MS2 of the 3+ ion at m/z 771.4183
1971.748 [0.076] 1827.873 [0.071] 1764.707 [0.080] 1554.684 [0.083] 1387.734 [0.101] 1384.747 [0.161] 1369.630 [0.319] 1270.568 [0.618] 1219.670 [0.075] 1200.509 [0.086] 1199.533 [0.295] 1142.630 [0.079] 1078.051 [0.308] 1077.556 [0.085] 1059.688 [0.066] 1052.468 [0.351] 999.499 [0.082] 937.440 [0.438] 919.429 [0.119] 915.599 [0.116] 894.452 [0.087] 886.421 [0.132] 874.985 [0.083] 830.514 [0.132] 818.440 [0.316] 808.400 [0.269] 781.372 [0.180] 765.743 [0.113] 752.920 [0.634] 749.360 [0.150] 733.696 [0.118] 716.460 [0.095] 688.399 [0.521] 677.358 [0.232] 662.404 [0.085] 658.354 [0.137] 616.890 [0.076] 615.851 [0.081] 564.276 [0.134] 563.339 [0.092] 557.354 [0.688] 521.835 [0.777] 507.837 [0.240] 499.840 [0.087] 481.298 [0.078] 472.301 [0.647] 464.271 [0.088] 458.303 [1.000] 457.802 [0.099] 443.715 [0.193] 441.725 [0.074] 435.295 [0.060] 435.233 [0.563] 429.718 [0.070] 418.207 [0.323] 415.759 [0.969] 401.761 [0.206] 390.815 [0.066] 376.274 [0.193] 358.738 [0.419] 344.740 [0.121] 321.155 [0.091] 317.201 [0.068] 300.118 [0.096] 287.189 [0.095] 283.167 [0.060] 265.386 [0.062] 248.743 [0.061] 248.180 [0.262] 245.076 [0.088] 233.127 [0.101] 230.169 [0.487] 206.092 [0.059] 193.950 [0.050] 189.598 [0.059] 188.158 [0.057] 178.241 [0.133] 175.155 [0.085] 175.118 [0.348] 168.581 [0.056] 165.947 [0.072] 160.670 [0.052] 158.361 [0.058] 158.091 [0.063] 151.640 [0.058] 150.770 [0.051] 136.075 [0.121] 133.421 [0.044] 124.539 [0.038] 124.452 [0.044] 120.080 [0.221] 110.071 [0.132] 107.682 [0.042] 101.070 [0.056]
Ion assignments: immonium F = 120.08 | immonium Y = 136.08 | y1-NH3 = 158.09 | y1 = 175.12 | whole tag = 230.17 | internal-DE = 245.08 | y2-NH3 = 321.16 | b2++ = 358.74 | b3++ = 415.76 | y3-NH3 = 418.21 | y3 = 435.23 | b4++ = 472.30 | b5++ = 521.84 | b6++ = 557.35 | y4 = 564.28 | y5 = 677.36 | b8++ = 688.40 | b2 = 716.46 | b9++ = 752.92 | p-NH3+++ = 765.74 | y6 = 808.40 | b10++ = 818.44 | b3 = 830.51 | b11++ = 874.99 | y7-H2O = 919.43 | y7 = 937.44 | y8 = 1052.47 | y9 = 1199.53 | y10 = 1270.57 | y11 = 1369.63
Rank 1: [TMT6plex]-K[TMT6plex]ENIVAFDEMIEPYR
ID confidence: 99%
Other possibilities: none
Calculated mass: 2311.2288 Da | Mass error: +1.8 ppm | Explained intensity: 59% | Cleavages seen: 12 of 14 | Protein match: Solute carrier family 12 member 2 (SLC12A2, A0ABI7YV03) | Protein positions: 1090-1104 | Organism: Felis catus | Order taken from the database: K1-E2, P13-Y14

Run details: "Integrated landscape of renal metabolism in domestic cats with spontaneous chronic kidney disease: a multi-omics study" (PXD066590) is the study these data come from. The specimen is from Felis catus. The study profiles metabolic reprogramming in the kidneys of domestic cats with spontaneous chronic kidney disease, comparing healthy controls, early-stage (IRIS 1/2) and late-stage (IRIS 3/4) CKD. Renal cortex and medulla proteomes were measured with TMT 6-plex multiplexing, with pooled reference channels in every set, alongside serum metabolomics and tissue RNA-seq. Recorded for this sample: material: kidney cortex. The proteins were cleaved with trypsin. Instrument: Orbitrap Fusion Lumos.